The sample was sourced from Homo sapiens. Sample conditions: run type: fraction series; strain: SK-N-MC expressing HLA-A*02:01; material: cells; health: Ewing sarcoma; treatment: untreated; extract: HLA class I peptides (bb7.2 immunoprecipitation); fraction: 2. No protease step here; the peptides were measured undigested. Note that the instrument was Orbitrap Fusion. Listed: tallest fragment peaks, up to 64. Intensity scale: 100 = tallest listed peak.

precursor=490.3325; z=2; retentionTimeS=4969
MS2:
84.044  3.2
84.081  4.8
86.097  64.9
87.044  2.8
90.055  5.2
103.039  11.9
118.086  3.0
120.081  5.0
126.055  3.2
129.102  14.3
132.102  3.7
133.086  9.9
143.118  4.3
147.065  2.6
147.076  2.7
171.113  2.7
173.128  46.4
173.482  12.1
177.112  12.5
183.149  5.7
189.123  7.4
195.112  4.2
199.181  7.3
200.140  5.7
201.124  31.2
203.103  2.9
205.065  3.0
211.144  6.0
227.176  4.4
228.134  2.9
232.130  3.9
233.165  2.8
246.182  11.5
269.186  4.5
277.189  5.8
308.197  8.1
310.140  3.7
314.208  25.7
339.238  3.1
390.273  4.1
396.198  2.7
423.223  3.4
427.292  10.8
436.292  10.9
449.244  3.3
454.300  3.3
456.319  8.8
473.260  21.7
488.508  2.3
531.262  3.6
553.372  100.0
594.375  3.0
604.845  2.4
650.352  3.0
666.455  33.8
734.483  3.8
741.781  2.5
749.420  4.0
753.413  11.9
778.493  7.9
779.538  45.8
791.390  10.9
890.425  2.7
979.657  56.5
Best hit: SLILPPIKV (0.99)
Mods: none | Monoisotopic mass: 978.6478 Da | Precursor error: +2.7 ppm | Intensity explained: 70% | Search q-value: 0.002 | From protein: [Pyruvate dehydrogenase (acetyl-transferring)] kinase isozyme 2, mitochondrial (PDK2, Q15119) | Protein positions: 267-275 | Neutral mass: 978.650 Da
Matched peaks: 118.086 -> y_1, 246.182 -> y_2, 456.319 -> y_4, 553.372 -> y_5, 277.189 -> y_5++, 666.455 -> y_6, 779.538 -> y_7, 390.273 -> y_7++, 201.124 -> b_2, 314.208 -> b_3, 427.292 -> b_4, 734.483 -> b_7, 173.128 -> a_2, 979.657 -> parent, 183.149 -> internal-LP-CO, 195.112 -> internal-PP, 199.181 -> internal-LI-CO, 211.144 -> internal-LP, 227.176 -> internal-LI, 308.197 -> internal-LPP, 339.238 -> internal-PIK, 436.292 -> internal-PPIK, 84.081 -> immonium K-NH3, 86.097 -> immonium L/I